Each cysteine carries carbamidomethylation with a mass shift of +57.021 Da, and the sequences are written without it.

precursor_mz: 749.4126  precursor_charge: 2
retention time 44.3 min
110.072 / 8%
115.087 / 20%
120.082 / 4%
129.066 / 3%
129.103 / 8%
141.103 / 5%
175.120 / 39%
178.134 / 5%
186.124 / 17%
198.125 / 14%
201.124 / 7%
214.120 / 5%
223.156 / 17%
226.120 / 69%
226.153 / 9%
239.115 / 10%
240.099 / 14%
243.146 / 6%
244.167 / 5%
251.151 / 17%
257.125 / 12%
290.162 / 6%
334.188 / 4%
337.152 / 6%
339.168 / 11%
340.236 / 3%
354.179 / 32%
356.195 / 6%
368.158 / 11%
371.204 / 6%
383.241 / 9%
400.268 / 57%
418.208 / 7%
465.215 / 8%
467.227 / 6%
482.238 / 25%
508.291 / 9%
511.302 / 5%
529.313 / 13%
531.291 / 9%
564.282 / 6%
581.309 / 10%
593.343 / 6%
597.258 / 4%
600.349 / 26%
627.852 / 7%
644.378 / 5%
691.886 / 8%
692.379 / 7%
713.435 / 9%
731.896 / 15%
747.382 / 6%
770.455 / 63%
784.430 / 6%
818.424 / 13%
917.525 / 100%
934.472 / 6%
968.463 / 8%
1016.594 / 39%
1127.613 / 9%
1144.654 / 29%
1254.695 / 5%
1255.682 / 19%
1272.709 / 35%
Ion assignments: 917.525 = y8, 226.120 = b2, 770.455 = y7, 400.268 = y3, 175.120 = y1, 1016.594 = y9, 1272.709 = y11, 354.179 = b3, 1144.654 = y10, 600.349 = y5, 482.238 = b4, 1255.682 = y11-NH3, 198.125 = a2, 529.313 = y4, 257.125 = internal-QQ, 581.309 = b5, 383.241 = y3-NH3, 713.435 = y6, 691.886 = y12-H2O 2+, 465.215 = b4-NH3, 627.852 = y11-H2O 2+, 692.379 = y12-NH3 2+, 337.152 = b3-NH3, 356.195 = internal-QQV, 564.282 = b5-NH3, 1254.695 = y11-H2O, 511.302 = y4-H2O, 120.082 = imm(F)
Peptide: PQQQVFGLAEPKR, 0.99
Calculated monoisotopic mass: 1496.8100 Da | Error: +0.5 ppm | Explained intensity: 68% | Backbone bonds with an ion: 10 of 12 | From protein: Spermatogenesis-associated protein 13 (SPATA13, Q96N96) | Measured neutral mass: 1496.811 Da | Order taken from the database: P1-Q2, P11-K12

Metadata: The specimen is from Homo sapiens. Peptide fragmentation: HCD.